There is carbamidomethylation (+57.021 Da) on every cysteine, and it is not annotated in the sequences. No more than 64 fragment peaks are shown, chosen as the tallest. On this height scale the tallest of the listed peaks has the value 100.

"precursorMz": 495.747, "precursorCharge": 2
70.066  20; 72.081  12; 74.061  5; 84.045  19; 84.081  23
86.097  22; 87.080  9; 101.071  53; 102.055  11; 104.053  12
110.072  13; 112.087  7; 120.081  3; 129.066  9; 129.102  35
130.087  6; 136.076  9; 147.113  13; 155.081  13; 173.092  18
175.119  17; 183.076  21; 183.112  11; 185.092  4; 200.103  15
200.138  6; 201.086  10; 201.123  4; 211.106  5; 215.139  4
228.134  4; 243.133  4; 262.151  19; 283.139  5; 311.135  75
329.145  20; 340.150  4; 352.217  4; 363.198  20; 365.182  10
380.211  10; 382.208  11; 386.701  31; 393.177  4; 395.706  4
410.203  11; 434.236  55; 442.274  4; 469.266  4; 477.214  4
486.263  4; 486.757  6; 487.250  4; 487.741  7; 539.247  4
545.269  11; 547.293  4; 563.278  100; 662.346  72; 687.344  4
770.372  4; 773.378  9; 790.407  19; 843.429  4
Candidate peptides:
* EAQVEATSR | 99%
Formula: C39H67N13O17 | Species: Homo sapiens | Measured neutral mass: 989.479 Da | Residues whose order the peaks leave open: E1-A2
Labelled peaks: {"immonium V": 72.081, "immonium T": 74.061, "immonium E-H2O": 84.045, "immonium Q": 101.071, "a1": 102.055, "immonium R-NH3": 112.087, "a2": 173.092, "y1": 175.119, "b2-H2O": 183.076, "internal AQ": 200.103, "internal QV-CO": 200.138, "b2": 201.086, "internal QV": 228.134, "y2": 262.151, "b3-H2O": 311.135, "b3": 329.145, "y3": 363.198, "y7-H2O^2": 386.701, "y7^2": 395.706, "b4-H2O": 410.203, "y4": 434.236, "b5-H2O": 539.247, "y5-H2O": 545.269, "y5": 563.278, "y6": 662.346, "y7-NH3": 773.378, "y7": 790.407, "y8-H2O": 843.429}

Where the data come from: The material is from Homo sapiens. Sample details: material: glioblastoma cell line cells. Peptide fragmentation: HCD.